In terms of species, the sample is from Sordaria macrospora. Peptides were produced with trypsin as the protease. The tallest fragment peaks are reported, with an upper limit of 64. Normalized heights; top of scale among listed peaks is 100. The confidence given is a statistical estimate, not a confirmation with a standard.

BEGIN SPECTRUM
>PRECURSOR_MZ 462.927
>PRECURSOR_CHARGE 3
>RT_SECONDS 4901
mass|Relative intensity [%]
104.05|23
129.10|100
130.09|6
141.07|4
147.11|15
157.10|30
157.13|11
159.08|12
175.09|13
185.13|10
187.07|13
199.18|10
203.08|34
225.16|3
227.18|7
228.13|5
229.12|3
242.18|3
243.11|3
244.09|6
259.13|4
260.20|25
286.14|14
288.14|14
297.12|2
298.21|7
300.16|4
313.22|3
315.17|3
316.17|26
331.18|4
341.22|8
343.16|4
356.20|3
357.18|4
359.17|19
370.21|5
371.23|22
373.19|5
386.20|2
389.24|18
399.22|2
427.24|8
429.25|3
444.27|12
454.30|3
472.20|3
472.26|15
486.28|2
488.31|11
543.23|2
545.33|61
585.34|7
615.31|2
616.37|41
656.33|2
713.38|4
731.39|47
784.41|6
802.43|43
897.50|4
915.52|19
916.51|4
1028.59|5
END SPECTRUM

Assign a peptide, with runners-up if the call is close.
GVMALLADAGVELK
Confidence: very strong, 99%
Could also be: nothing close

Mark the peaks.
{"104.05": "imm. M", "129.10": "a2", "130.09": "y1-NH3", "147.11": "y1", "157.10": "b2", "157.13": "internal-AL-CO", "159.08": "internal-AD-CO", "175.09": "internal-MA-CO", "185.13": "internal-AL", "187.07": "internal-AD", "199.18": "internal-LL-CO", "203.08": "internal-MA", "227.18": "internal-LL", "228.13": "internal-AGV", "229.12": "internal-VE", "242.18": "y2-H2O", "244.09": "internal-DAG", "260.20": "y2", "286.14": "internal-GVE", "288.14": "b3", "298.21": "internal-ALL", "300.16": "internal-LAD", "316.17": "internal-MAL", "331.18": "a4", "343.16": "internal-DAGV", "357.18": "internal-AGVE", "359.17": "b4", "371.23": "y3-H2O", "389.24": "y3", "399.22": "internal-GVEL", "429.25": "internal-MALL", "444.27": "a5", "472.26": "b5", "488.31": "y4", "545.33": "y5", "585.34": "b6", "616.37": "y6", "713.38": "y7-H2O", "731.39": "y7", "784.41": "y8-H2O", "802.43": "y8", "897.50": "y9-H2O", "915.52": "y9", "1028.59": "y10"}

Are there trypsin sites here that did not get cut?
No site was missed.